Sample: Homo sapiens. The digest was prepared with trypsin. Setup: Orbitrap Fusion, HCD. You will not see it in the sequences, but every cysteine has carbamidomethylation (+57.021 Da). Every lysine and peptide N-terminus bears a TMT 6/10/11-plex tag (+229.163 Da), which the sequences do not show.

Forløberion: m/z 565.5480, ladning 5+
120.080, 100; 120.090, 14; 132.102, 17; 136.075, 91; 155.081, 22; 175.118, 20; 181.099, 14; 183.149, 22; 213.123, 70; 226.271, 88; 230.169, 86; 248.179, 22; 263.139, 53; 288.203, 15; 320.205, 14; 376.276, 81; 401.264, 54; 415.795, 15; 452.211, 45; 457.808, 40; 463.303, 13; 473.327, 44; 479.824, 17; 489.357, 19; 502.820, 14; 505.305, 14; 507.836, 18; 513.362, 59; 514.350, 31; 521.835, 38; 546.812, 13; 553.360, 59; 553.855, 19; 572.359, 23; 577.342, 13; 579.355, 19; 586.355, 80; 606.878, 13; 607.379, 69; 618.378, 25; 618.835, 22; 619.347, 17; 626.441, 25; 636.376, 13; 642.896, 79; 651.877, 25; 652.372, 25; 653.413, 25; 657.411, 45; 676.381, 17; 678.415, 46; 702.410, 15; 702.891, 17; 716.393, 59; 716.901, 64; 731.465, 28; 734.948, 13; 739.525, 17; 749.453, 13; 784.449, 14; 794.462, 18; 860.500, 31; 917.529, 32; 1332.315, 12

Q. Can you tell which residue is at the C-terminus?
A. K (lysine).

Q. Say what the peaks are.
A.
imm. F 120.080
imm. Y 136.075
tag ion 230.169
y1 376.276
b3^2 401.264
y3^2 415.795
b4^2 457.808
y2 473.327
y4^2 479.824
b5^2 514.350
y5^2 553.360
b7^2 607.379
b8^2 642.896
y7^2 653.413
b9^2 678.415
y8^2 734.948
b11-18^2 794.462

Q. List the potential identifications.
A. {"KVDIIADAAYSIFQKPK": 0.99}